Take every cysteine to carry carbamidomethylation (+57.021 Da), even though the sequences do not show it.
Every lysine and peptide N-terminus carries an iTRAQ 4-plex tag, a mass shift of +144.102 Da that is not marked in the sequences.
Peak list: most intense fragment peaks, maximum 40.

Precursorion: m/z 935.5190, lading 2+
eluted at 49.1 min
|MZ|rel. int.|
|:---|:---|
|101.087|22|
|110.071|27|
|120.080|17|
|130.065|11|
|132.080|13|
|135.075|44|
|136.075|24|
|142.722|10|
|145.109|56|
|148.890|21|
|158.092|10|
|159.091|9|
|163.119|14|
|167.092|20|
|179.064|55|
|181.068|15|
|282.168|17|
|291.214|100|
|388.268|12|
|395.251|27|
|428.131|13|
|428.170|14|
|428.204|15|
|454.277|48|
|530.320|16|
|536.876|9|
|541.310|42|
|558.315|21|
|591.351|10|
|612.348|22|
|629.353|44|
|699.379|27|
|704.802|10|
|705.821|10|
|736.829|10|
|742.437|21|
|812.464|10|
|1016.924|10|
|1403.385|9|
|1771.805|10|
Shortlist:
- HIYAISSAALSASYK | 0.99
Molecular formula: C80[13C]6H136N20[15N]2O24 | Error: -0.3 ppm | Cleavages seen: 11 of 14 | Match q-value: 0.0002 | Neutral mass: 1869.023 Da
Interpreted peaks: H immonium at 110.071; Y immonium at 136.075; intact tag at 145.109; b1 at 282.168; y1 at 291.214; b2 at 395.251; y2 at 454.277; a3 at 530.320; y3 at 541.310; b3 at 558.315; y4 at 612.348; b4 at 629.353; y5 at 699.379; b5 at 742.437; y6 at 812.464

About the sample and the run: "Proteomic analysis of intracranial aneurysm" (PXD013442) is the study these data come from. The sample under study is from Homo sapiens. Digestion enzyme: trypsin. The measurements used LTQ Orbitrap as the mass spectrometer and HCD for fragmentation.